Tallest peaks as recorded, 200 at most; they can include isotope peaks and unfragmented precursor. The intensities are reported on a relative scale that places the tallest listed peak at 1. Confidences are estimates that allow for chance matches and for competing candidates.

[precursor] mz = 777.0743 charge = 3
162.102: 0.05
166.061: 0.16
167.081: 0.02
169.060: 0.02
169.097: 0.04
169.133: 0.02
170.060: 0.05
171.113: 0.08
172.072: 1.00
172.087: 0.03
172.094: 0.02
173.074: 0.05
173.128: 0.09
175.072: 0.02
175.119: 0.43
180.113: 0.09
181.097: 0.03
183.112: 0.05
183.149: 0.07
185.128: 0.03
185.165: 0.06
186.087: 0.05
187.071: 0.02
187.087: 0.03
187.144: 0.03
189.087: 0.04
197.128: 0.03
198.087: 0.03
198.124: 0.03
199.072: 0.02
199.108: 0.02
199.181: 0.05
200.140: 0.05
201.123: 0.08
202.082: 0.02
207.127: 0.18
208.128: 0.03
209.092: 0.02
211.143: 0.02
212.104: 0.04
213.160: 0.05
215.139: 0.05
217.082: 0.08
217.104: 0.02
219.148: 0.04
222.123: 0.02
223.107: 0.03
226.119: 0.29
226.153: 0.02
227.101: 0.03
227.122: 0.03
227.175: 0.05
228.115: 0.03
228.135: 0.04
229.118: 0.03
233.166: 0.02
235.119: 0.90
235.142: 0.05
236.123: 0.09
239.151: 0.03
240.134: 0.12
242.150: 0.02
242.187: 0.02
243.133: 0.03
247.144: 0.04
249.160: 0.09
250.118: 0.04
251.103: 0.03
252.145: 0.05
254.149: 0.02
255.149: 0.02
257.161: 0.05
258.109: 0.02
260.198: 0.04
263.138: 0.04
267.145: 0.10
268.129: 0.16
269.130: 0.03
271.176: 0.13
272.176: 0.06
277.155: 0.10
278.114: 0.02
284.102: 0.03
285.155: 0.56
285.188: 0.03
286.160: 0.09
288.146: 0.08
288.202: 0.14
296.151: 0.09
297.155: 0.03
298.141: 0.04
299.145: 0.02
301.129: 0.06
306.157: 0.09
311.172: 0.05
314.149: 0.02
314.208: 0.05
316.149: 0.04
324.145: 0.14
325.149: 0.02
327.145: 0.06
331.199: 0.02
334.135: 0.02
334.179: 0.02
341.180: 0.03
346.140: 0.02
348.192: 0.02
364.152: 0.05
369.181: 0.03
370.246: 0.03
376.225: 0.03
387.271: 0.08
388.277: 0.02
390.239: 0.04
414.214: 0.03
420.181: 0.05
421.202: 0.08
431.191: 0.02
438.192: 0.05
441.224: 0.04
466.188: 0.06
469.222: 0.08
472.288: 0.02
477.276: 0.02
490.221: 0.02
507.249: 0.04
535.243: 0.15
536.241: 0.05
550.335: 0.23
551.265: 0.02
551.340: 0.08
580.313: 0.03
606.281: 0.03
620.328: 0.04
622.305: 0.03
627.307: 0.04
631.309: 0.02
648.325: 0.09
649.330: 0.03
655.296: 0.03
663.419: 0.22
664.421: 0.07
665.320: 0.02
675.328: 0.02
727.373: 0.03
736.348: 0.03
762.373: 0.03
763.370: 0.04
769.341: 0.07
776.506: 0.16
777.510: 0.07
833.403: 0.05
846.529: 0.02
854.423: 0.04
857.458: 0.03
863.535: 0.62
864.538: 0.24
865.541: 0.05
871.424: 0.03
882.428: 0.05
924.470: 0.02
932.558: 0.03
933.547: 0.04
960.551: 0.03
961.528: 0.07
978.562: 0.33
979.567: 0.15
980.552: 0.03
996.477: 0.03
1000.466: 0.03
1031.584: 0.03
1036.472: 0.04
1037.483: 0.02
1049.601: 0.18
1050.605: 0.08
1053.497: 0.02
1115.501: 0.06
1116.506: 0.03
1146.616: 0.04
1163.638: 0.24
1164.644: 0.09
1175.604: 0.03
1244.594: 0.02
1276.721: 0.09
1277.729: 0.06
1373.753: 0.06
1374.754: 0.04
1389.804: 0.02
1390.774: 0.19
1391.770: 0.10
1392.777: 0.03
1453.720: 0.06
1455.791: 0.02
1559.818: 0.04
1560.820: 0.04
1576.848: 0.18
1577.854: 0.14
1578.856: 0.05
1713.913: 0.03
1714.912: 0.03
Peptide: NGIYAPHWNINAN[+0.9840]SLLYVIR
Assignment confidence: high, 99%
Other candidates: none
Modified residues: deamidation on N13; Chemical formula: C108H161N29O29; Share of listed intensity explained: 68%; Bonds covered: 15 of 19; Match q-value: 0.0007; Precursor neutral mass: 2328.201 Da; Order not shown by the fragments: N1-G2, Y4-P6, S14-L15
Explained peaks: [(169.097, "AP internal"), (171.113, "GI internal"), (172.072, "b2"), (173.074, "b2 13C"), (173.128, "SL-CO internal"), (175.119, "y1"), (183.112, "SL-H2O internal"), (185.165, "VI-CO internal"), (186.087, "NA internal"), (187.071, "AN[+0.9840] internal"), (199.181, "LL-CO internal"), (200.140, "NI-CO internal"), (201.123, "SL internal"), (213.160, "VI internal"), (227.175, "LL internal"), (228.135, "NI internal"), (235.119, "PH internal"), (235.142, "YV-CO internal"), (236.123, "PH internal 13C"), (249.160, "IY-CO internal"), (257.161, "a3"), (263.138, "YV internal"), (267.145, "b3-H2O"), (268.129, "b3-NH3"), (269.130, "b3-NH3 13C"), (271.176, "y2-NH3"), (277.155, "IY internal"), (285.155, "b3"), (286.160, "b3 13C"), (288.202, "y2"), (296.151, "HW-CO internal"), (297.155, "HW-CO internal 13C"), (298.141, "N[+0.9840]SL-H2O internal"), (301.129, "WN internal"), (306.157, "APH internal"), (314.208, "SLL internal"), (316.149, "N[+0.9840]SL internal"), (324.145, "HW internal"), (325.149, "HW internal 13C"), (348.192, "IYA internal"), (370.246, "y3-NH3"), (376.225, "LYV internal"), (387.271, "y3"), (388.277, "y3 13C"), (390.239, "LLY internal"), (414.214, "WNI internal"), (431.191, "b4-NH3"), (438.192, "HWN internal"), (469.222, "YAPH internal"), (535.243, "PHWN internal"), (536.241, "PHWN internal 13C"), (550.335, "y4"), (551.340, "y4 13C"), (648.325, "PHWNI internal"), (649.330, "PHWNI internal 13C"), (663.419, "y5"), (664.421, "y5 13C"), (736.348, "b7-NH3"), (762.373, "PHWNIN internal"), (857.458, "y14(2+)"), (863.535, "y7"), (864.538, "y7 13C"), (865.541, "y7 13C2"), (960.551, "y8-H2O"), (961.528, "y8-NH3"), (978.562, "y8"), (979.567, "y8 13C"), (1031.584, "y9-H2O"), (1036.472, "b9-NH3"), (1037.483, "b9-NH3 13C"), (1049.601, "y9"), (1050.605, "y9 13C"), (1053.497, "b9"), (1146.616, "y10-NH3"), (1163.638, "y10"), (1164.644, "y10 13C"), (1276.721, "y11"), (1277.729, "y11 13C"), (1373.753, "y12-NH3"), (1374.754, "y12-NH3 13C"), (1390.774, "y12"), (1391.770, "y12 13C"), (1392.777, "y12 13C2"), (1559.818, "y13-NH3"), (1560.820, "y13-NH3 13C"), (1576.848, "y13"), (1577.854, "y13 13C"), (1578.856, "y13 13C2"), (1713.913, "y14"), (1714.912, "y14 13C")]

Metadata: Digested with trypsin. Fragment ions were generated by HCD.